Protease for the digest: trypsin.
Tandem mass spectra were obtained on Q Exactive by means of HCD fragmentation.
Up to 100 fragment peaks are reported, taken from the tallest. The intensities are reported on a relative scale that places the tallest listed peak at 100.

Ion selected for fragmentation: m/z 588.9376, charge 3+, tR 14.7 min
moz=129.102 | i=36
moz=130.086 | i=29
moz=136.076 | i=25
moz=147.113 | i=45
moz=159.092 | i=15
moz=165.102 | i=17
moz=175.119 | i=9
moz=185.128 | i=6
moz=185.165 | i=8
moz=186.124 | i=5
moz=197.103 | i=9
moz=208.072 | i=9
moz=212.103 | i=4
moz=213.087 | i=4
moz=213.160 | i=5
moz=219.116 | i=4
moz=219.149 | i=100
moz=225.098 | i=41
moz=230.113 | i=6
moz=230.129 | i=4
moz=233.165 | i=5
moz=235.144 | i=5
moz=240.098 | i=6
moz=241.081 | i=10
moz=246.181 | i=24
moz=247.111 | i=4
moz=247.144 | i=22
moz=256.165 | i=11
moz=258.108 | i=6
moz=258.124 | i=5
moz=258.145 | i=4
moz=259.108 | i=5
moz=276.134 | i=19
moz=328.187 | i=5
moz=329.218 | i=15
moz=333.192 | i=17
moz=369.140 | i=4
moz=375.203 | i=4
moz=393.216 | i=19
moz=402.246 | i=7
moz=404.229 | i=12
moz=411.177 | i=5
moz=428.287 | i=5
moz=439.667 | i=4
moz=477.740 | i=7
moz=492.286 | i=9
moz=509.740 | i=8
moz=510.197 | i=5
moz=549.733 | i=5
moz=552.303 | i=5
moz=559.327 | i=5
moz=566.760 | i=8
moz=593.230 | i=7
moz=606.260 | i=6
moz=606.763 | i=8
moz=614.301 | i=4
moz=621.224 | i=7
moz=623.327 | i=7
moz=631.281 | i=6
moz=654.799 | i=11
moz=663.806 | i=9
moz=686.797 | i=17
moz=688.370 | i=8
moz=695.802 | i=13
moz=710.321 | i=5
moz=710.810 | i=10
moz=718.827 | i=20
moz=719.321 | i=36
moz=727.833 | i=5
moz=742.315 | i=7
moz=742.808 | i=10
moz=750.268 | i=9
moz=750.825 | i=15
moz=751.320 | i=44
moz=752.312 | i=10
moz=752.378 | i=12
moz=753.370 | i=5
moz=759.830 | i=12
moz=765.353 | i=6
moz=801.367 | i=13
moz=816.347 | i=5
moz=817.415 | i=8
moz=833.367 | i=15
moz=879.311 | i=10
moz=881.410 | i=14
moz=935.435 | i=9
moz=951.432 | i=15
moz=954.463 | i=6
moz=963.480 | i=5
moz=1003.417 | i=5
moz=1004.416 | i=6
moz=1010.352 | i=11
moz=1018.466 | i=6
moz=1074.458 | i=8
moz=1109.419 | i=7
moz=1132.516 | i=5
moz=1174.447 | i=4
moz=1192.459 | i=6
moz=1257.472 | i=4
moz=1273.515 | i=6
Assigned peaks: 147.113 is y1+ +K, 246.181 is y2+ +V, 393.216 is y3+ +M[Oxidation], 492.286 is y4+ +V, 623.327 is y5+ +M, 881.410 is y7+ +EE, 1018.466 is y8+ +H, 509.740 is y8++, 1132.516 is y9+ +N, 566.760 is y9++, 631.281 is y10++ +E, 695.802 is y11++ +E, 759.830 is y12++ +Q, 833.367 is y13++ +F, 247.144 is b2+ +VF, 375.203 is b3+ +Q, 1273.515 is b10+, 686.797 is b11++ +V, 129.102 is y1-H2O+, 130.086 is y1-NH3+, 329.218 is y3-CH4SO+, 428.287 is y4-CH4SO+, 559.327 is y5-CH4SO+, 688.370 is y6-CH4SO+, 817.415 is y7-CH4SO+, 477.740 is y8-CH4SO++, 663.806 is y11-CH4SO++, 727.833 is y12-CH4SO++, 750.825 is y12-H2O++, 801.367 is y13-CH4SO++, 219.149 is a2+, 510.197 is internal EENH
ID: VFQEENHEEMVM[Oxidation]VK
ID confidence: 99%
Theoretical neutral mass: 1763.7859 Da | Mass error: +2.9 ppm | Explained intensity: 44% | Measured neutral mass: 1763.791 Da